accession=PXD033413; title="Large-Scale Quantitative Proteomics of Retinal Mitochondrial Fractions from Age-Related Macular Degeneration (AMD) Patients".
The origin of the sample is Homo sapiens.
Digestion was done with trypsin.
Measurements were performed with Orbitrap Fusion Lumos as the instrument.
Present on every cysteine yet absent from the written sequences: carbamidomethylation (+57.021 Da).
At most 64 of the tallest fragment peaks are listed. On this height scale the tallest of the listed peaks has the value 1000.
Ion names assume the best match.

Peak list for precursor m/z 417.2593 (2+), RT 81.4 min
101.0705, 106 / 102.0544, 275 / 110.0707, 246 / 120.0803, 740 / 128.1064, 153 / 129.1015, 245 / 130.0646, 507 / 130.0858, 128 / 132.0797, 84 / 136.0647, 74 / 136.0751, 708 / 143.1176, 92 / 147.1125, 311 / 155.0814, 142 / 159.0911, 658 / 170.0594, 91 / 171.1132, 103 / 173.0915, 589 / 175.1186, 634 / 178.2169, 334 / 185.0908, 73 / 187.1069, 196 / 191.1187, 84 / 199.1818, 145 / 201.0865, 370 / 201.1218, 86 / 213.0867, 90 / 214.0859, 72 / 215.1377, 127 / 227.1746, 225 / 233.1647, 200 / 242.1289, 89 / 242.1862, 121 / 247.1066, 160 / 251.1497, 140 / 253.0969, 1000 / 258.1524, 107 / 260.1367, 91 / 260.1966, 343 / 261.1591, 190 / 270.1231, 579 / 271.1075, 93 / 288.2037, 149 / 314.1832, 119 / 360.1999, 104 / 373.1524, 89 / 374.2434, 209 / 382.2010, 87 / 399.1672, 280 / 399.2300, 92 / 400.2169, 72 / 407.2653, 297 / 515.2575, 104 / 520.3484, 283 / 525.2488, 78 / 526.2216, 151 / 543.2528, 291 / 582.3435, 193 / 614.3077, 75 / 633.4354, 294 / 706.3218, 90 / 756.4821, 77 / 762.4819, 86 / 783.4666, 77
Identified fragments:
* 147.1125 = y(1)+ +K
* 260.1966 = y(2)+ +L
* 407.2653 = y(3)+ +F
* 520.3484 = y(4)+ +L
* 633.4354 = y(5)+ +I
* 762.4819 = y(6)+ +E
* 201.0865 = b(2)+ +AE
* 129.1015 = y(1)-H2O+
* 130.0858 = y(1)-NH3+
* 242.1862 = y(2)-H2O+
* 173.0915 = a(2)+
* 374.2434 = internal-ILF
* 102.0544 = immonium E
* 120.0803 = immonium F
Best hit: AEILFLK
Confidence in the match: 99%
Also possible: none close
Modified residues: none
Molecular formula: C41H68N8O10
Calculated mass: 832.5058 Da
Mass error: -2.1 ppm
Share of listed intensity explained: 30%
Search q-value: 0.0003
Protein: Rab GTPase-binding effector protein 1 (RABEP1, Q15276)
Position in protein: 704-710
Species: Homo sapiens